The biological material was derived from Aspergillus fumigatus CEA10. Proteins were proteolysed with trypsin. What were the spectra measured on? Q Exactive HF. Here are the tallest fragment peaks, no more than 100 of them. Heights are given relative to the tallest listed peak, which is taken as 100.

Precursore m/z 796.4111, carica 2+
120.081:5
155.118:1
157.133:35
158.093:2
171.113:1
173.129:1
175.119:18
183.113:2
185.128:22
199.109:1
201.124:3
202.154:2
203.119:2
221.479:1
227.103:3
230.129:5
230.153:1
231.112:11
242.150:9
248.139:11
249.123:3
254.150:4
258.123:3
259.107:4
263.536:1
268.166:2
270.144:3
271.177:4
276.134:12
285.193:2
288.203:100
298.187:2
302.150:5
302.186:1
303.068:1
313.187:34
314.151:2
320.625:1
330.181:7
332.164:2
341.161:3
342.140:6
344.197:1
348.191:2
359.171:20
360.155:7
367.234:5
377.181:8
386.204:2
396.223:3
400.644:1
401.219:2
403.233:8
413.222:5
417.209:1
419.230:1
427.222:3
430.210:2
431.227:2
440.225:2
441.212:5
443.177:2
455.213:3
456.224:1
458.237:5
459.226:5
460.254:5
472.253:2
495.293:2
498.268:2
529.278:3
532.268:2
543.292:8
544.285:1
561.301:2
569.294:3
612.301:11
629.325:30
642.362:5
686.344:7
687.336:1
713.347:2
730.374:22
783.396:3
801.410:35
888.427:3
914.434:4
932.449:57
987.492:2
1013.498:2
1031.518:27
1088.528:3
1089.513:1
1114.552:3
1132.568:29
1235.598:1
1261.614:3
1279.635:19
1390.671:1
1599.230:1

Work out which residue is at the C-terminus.
Arginine, R.

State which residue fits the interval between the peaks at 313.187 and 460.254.
Subtraction gives 147.067, which matches the residue mass of phenylalanine (F) (147.068).

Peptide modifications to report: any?
Negative.

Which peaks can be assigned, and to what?
F immonium = 120.081, a2 = 157.133, y1-NH3 = 158.093, internal TP-CO = 171.113, internal TV-CO = 173.129, y1 = 175.119, internal TV-H2O = 183.113, b2 = 185.128, internal TP = 199.109, internal TV = 201.124, internal PE = 227.103, internal FT-H2O = 231.112, internal IQ = 242.150, internal QF-CO = 248.139, internal FT = 249.123, internal ATP = 270.144, y2-NH3 = 271.177, internal QF = 276.134, a3 = 285.193, y2 = 288.203, b3 = 313.187, internal TVM-H2O = 314.151, internal FTV-H2O = 330.181, internal TVM = 332.164, internal FTV = 348.191, internal QFT-H2O = 359.171, internal QFT = 377.181, y3-NH3 = 386.204, y3 = 403.233, internal TPED = 443.177, internal PEDL = 455.213, b4 = 460.254, y4 = 532.268, b5-H2O = 543.292, b5 = 561.301, y5-NH3 = 612.301, y5 = 629.325, b6-H2O = 642.362, y6-NH3 = 713.347, y6 = 730.374, y7-H2O = 783.396, y7 = 801.410, y8-H2O = 914.434, y8 = 932.449, y9 = 1031.518, y10-H2O = 1114.552, y10 = 1132.568, y11-H2O = 1261.614, y11 = 1279.635, y12-NH3 = 1390.671

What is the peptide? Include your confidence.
{"AIQFTVMATPEDLR": "99%"}